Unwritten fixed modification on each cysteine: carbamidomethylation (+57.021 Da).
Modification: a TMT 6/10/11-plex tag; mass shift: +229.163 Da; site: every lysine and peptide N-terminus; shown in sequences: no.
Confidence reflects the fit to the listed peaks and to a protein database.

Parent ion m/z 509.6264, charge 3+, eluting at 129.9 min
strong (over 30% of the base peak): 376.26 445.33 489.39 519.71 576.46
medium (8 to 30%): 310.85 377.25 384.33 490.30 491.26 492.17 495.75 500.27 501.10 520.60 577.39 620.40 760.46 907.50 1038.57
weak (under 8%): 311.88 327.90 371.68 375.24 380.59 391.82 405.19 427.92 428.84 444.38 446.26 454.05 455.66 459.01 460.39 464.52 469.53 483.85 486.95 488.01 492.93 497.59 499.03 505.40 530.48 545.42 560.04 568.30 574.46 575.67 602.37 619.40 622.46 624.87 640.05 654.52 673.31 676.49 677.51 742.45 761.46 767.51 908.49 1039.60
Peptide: TDNISFMLK
Conf.: 99%
Next best: none found
Mass error: -0.4 ppm
Share of listed intensity explained: 64%
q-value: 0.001
Neutral mass: 1525.857 Da
Interpreted peaks: 310.85 -> y3^2; 376.26 -> y1; 377.25 -> y1 M+1; 384.33 -> y4^2; 427.92 -> y5^2; 445.33 -> b6-H2O^2; 489.39 -> y2; 490.30 -> y2 M+1; 519.71 -> b7^2; 576.46 -> b8^2; 602.37 -> y3-H2O; 620.40 -> y3; 673.31 -> b4; 742.45 -> b5-H2O; 760.46 -> b5; 761.46 -> b5 M+1; 767.51 -> y4; 907.50 -> b6; 908.49 -> b6 M+1; 1038.57 -> b7; 1039.60 -> b7 M+1

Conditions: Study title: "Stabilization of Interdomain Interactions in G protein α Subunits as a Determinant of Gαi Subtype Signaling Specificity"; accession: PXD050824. The sample was prepared from Homo sapiens. Digestion enzyme: trypsin. Setup: Orbitrap Fusion, CID. Expect fragment mass errors of up to 0.5 m/z.